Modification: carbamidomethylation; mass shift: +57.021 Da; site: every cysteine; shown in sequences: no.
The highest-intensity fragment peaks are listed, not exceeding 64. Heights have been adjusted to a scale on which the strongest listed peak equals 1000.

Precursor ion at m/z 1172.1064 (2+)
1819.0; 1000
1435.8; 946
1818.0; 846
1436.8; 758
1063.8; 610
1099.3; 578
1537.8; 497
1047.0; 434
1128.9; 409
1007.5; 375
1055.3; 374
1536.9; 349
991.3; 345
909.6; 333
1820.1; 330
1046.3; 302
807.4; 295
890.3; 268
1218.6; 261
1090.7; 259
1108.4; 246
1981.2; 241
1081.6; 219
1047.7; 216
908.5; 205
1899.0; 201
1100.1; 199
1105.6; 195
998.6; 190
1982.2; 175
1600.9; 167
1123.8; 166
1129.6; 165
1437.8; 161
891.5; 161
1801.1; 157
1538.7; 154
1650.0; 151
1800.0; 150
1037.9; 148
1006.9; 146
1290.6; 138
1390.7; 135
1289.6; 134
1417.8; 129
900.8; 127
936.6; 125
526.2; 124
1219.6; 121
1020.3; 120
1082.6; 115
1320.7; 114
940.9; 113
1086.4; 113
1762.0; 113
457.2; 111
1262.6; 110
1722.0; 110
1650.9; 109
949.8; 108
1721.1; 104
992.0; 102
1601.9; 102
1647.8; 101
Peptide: PHQYPALTPEQKQELHDIAK (99%)
Modified residues: none
Calculated mass: 2342.2019 Da
Mass error: -1.6 ppm
Bond coverage: 12 of 19
Precursor neutral mass: 2342.198 Da
Stretches of unproven order: P5-A6, P9-Q11, Q13-E14, L15-I18
Fragment ions: y9 at 1081.6 | y12 at 1435.8 | y13 at 1536.9 | y14 at 1650.0 | y16 at 1818.0 | y16++ at 909.6 | y17 at 1981.2 | y17++ at 991.3 | y18++ at 1055.3 | y19++ at 1123.8 | b4 at 526.2 | b7 at 807.4 | b8 at 908.5 | b11 at 1262.6 | b12 at 1390.7 | b14 at 1647.8 | b18++ at 1063.8 | b19++ at 1099.3 | y8-NH3 at 936.6 | y11-H2O at 1320.7 | y12-H2O at 1417.8 | y16-H2O at 1800.0 | y18-H2O++ at 1046.3 | y9 isotope at 1082.6 | y12 isotope at 1436.8 | y14 isotope at 1650.9 | y16-H2O isotope at 1801.1 | y16 isotope at 1819.0 | y17 isotope at 1982.2

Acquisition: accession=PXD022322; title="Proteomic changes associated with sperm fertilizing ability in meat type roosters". Organism of origin: Gallus gallus. The sample: material: spermatozoa. The proteins had been digested by trypsin. Acquisition instrument: LTQ Orbitrap Velos. The fragment scans are low resolution (about ±0.5 m/z).